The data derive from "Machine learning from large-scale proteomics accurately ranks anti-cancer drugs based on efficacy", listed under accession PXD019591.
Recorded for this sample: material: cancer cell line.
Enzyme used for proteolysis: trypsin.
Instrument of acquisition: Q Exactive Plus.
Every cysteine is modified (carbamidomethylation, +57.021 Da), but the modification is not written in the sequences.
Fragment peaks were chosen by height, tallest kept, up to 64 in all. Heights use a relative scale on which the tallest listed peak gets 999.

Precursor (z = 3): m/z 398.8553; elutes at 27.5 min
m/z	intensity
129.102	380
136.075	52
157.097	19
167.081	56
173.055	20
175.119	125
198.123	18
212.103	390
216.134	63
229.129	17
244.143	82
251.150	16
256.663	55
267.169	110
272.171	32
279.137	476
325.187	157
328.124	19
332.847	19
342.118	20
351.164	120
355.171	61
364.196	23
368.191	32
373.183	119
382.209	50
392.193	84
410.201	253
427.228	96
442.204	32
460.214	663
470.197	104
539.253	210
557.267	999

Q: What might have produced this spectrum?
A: SKPNLPSES[+79.9663]R
Match confidence: very likely
Could also be: SKPNLPS[+79.9663]ESR [long shot]

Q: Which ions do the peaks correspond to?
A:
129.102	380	?
136.075	52	?
157.097	19	b3++
167.081	56	?
173.055	20	?
175.119	125	y1
198.123	18	b2-H2O
212.103	390	internal PN
216.134	63	b2
229.129	17	?
244.143	82	y2-H3PO4
251.150	16	?
256.663	55	?
267.169	110	?
272.171	32	?
279.137	476	y5-H3PO4++
325.187	157	internal PNL
328.124	19	y5++
332.847	19	?
342.118	20	y2
351.164	120	?
355.171	61	?
364.196	23	?
368.191	32	?
373.183	119	y3-H3PO4
382.209	50	?
392.193	84	?
410.201	253	b4-NH3
427.228	96	b4
442.204	32	?
460.214	663	y4-H3PO4
470.197	104	?
539.253	210	?
557.267	999	y5-H3PO4